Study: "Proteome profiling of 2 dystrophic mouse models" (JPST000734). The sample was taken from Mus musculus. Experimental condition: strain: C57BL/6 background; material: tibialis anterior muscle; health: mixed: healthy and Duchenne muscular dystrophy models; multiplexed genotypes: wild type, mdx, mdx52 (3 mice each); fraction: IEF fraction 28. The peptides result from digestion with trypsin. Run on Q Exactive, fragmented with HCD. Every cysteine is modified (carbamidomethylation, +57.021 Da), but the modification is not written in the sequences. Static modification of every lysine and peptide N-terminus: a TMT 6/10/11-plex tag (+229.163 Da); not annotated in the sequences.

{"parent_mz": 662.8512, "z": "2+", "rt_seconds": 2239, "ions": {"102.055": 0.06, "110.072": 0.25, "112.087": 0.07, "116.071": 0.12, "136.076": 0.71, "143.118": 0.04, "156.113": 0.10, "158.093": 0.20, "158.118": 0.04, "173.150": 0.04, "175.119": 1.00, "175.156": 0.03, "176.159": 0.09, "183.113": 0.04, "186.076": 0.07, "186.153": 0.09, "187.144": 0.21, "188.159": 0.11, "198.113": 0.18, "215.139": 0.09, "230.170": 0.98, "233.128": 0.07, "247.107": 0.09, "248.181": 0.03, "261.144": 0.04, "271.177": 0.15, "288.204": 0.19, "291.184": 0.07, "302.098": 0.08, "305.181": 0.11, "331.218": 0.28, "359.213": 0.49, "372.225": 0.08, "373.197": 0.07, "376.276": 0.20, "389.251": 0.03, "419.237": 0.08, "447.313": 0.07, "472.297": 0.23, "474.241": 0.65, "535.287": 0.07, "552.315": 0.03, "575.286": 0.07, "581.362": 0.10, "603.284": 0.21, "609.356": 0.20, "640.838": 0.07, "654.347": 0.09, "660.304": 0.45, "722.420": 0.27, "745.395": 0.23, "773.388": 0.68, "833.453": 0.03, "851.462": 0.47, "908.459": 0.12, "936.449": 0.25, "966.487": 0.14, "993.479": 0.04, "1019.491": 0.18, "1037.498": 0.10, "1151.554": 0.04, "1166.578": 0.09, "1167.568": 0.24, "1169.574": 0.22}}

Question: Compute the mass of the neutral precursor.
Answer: The m/z less the proton mass (1.00728), all multiplied by 2, is 1323.688 Da.

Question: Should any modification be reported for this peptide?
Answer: Negative.

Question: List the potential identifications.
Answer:
1. EDEGLYTIR: high

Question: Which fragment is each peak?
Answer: y1 at 175.119 | whole tag at 230.170 | immonium Y at 136.076 | b5 at 773.388 | b2 at 474.241 | b1 at 359.213 | y7 at 851.462 | b4 at 660.304 | a1 at 331.218 | y6 at 722.420 | b6 at 936.449 | a5 at 745.395 | int. TI-CO at 187.144 | b3 at 603.284 | y1-NH3 at 158.093 | y2 at 288.204 | b7-H2O at 1019.491 | y2-NH3 at 271.177 | y8 at 966.487 | a6 at 908.459 | b7 at 1037.498 | int. TI at 215.139 | int. DEG at 302.098 | y3-NH3 at 372.225 | y4-NH3 at 535.287 | immonium R-NH3 at 112.087 | a3 at 575.286 | immonium E at 102.055 | y7-H2O at 833.453 | y3 at 389.251 | y4 at 552.315

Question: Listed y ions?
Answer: y1, y2, y3, y4, y6, y7 and y8.

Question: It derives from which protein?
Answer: Myomesin-1 (Myom1, Q62234), residues 455 to 463.